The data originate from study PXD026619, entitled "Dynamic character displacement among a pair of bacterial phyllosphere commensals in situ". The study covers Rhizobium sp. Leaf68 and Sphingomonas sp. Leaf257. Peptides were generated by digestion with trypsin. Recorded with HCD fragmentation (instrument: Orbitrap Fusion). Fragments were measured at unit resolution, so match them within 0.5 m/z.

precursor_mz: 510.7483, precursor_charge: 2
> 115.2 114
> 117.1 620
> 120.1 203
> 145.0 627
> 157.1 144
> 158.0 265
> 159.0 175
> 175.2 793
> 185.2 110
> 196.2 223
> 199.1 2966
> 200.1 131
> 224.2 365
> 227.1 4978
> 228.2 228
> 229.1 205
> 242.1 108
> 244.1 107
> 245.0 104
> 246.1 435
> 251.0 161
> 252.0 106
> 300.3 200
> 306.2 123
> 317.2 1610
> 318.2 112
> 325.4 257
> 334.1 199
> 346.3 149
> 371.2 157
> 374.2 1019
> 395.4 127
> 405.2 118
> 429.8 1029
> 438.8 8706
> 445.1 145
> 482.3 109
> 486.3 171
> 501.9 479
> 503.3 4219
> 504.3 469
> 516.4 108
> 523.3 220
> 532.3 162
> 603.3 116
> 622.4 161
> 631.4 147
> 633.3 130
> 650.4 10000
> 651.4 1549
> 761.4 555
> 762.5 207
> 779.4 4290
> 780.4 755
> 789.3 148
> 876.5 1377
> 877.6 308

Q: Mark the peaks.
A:
175.2: y1
246.1: y2
317.2: y3
503.3: y4
650.4: y5
779.4: y6
876.5: y7
438.8: y7^2
145.0: b2
158.0: y1-NH3
761.4: y6-H2O
429.8: y7-H2O^2
224.2: b3-H2O
117.1: a2
501.9: parent-H2O^2
120.1: imm(F)
504.3: y4 isotope
651.4: y5 isotope
780.4: y6 isotope
877.6: y7 isotope

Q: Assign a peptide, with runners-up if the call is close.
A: GSPEFWAAR
Confidence in the match: confident

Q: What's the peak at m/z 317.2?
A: m/z 317.2 corresponds to y3, i.e. the last 3 residues (AAR), charge 1+.